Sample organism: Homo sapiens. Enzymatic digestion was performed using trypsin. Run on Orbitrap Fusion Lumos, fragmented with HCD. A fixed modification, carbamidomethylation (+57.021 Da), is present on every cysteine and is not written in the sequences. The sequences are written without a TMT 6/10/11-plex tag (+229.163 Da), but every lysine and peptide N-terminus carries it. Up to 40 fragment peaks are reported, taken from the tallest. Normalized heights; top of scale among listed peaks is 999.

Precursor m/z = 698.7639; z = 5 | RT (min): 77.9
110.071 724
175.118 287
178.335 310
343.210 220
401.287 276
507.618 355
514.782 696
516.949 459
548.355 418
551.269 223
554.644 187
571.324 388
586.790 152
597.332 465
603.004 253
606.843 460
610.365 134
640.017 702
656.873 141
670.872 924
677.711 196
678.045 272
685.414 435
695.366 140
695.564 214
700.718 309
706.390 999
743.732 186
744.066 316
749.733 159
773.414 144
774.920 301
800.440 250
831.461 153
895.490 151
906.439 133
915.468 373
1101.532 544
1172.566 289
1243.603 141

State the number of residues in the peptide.
The peptide has 29 residues.

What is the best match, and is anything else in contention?
1) RVEELGDLAQAHIQQLSEAAGEDDHFLIR (99%)

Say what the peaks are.
imm H	110.071
y1	175.118
y5++	343.210
y3	401.287
b7++	514.782
b12+++	516.949
y4	548.355
y9++	551.269
b13+++	554.644
b8++	571.324
y10++	586.790
b14+++	597.332
b9++	606.843
b15+++	640.017
b10++	670.872
b16+++	677.711
b16+++ M+1	678.045
y5	685.414
b11++	706.390
b18+++	749.733
b19+++	773.414
b12++	774.920
y6	800.440
b13++	831.461
b14++	895.490
y16-NH3++	906.439
y7	915.468
y9	1101.532
y10	1172.566
y11	1243.603

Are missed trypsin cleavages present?
Cleavage was missed after R1, for a total of 1.